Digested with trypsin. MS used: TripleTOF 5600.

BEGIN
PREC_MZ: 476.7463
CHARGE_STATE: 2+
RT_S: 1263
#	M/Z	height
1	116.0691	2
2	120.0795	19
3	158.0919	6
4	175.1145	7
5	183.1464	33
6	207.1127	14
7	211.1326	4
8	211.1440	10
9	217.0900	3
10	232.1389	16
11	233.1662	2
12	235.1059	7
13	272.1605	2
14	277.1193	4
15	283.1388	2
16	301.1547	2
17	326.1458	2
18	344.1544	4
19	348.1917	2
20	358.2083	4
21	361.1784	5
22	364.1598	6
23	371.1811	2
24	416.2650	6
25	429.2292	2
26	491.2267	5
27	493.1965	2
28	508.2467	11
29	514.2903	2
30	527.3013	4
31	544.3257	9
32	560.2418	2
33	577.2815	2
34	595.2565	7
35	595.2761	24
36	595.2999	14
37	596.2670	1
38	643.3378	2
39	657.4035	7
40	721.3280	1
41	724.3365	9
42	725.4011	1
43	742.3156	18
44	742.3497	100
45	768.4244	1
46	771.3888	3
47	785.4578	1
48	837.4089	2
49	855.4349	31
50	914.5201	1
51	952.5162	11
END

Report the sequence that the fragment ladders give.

Precursor at m/z 476.7463 and 2+, hence neutral mass 951.478 Da.

y series, read from the C-terminus, beginning at water plus a proton (19.018):
y1 175.1145: +156.0967 = R
y2 232.1389: +57.0244 = G
y3 361.1784: +129.0395 = E
y4 508.2467: +147.0683 = F
y5 595.2761: +87.0294 = S
y6 742.3497: +147.0736 = F
y7 855.4349: +113.0852 = L/I
Delta (MH+ - last y): 97.05 = P

Stepping through the b ions from the N-terminus, beginning from a proton (1.007):
b2 211.1440: +210.1367 = maybe L/I + P; order not shown
b3 358.2083: +147.0643 = F

The assignment is PLFSFEGR, and calculation gives its mass as 951.481 Da. Note that the steps do not separate L from I.

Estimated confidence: 99%
Annotated peaks: 120.0795 = immonium F, 158.0919 = y1-NH3, 175.1145 = y1, 183.1464 = a2, 207.1127 = int(FS-CO), 211.1440 = b2, 232.1389 = y2, 235.1059 = int(FS), 344.1544 = y3-NH3, 348.1917 = int(LFS), 358.2083 = b3, 361.1784 = y3, 491.2267 = y4-NH3, 508.2467 = y4, 577.2815 = y5-H2O, 595.2761 = y5, 724.3365 = y6-H2O, 742.3497 = y6, 837.4089 = y7-H2O, 855.4349 = y7